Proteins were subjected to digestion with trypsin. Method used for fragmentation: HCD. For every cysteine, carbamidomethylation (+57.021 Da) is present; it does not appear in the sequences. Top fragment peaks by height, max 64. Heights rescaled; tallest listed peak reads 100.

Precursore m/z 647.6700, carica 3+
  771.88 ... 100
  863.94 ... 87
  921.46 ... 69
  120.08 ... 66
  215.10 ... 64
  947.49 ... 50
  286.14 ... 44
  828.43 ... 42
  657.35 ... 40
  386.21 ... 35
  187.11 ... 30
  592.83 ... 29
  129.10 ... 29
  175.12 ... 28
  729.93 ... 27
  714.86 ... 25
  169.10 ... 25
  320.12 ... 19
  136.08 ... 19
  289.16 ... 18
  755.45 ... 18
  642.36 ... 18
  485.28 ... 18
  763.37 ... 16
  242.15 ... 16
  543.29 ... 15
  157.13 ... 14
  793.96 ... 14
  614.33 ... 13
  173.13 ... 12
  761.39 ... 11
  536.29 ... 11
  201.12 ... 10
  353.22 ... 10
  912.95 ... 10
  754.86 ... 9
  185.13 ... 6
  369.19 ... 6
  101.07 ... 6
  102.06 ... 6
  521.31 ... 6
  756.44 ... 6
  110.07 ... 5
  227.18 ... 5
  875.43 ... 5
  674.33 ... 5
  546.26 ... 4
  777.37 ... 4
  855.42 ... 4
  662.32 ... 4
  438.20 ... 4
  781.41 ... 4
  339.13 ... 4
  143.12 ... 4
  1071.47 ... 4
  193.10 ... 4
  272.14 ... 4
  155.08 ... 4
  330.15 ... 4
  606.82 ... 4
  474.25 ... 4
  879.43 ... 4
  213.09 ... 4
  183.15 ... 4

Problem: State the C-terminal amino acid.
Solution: Arginine (R).

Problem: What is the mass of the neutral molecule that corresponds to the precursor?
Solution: 1939.988 Da, calculated as (m/z − 1.00728) × 3.

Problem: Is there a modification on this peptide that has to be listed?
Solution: No modification to report.

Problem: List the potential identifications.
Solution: VDALNDEIRQLQQENR
Confidence: 90%

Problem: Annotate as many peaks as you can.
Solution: 175.12 y1+; 289.16 y2+; 546.26 y4+; 674.33 y5+; 536.29 y8++; 592.83 y9++; 657.35 y10++; 714.86 y11++; 771.88 y12++; 828.43 y13++; 863.94 y14++; 921.46 y15++; 215.10 b2+; 286.14 b3+; 272.14 y2-NH3+; 763.37 y12-NH3++; 855.42 y14-NH3++; 912.95 y15-NH3++; 875.43 b15-NH3++; 187.11 a2+; 157.13 int. AL-CO; 185.13 int. AL; 242.15 int. QL; 101.07 imm Q; 102.06 imm E

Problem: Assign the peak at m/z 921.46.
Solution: m/z 921.46 is identified as y15++, representing the last 15 residues (DALNDEIRQLQQENR), charge 2+.